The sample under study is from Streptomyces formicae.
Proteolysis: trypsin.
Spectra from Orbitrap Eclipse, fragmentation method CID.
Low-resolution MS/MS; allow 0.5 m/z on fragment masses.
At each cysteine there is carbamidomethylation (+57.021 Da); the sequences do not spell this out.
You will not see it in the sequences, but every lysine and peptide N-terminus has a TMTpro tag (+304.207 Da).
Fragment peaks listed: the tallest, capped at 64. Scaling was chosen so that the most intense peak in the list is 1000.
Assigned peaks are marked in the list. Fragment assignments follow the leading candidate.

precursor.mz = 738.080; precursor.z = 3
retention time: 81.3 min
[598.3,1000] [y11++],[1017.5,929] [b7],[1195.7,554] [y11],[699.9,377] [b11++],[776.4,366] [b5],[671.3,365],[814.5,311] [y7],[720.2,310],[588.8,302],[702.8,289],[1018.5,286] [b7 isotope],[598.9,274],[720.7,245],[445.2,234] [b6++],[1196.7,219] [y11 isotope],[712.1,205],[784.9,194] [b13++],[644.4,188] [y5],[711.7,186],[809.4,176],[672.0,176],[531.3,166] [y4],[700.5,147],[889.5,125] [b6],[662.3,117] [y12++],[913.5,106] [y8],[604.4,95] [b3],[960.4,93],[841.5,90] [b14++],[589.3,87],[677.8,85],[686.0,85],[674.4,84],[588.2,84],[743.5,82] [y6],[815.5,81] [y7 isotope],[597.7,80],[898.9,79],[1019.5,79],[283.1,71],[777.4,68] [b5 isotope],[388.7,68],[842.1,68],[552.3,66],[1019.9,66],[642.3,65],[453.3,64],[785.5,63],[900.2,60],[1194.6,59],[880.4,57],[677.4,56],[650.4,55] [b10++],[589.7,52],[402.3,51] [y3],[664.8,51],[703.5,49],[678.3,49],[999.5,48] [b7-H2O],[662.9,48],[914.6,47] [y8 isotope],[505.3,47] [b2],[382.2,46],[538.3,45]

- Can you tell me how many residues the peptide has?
  It has 18 residues.

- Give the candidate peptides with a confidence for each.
  * EAVDGLQPGQVAVIENLR: 99%

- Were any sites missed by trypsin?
  Zero missed sites.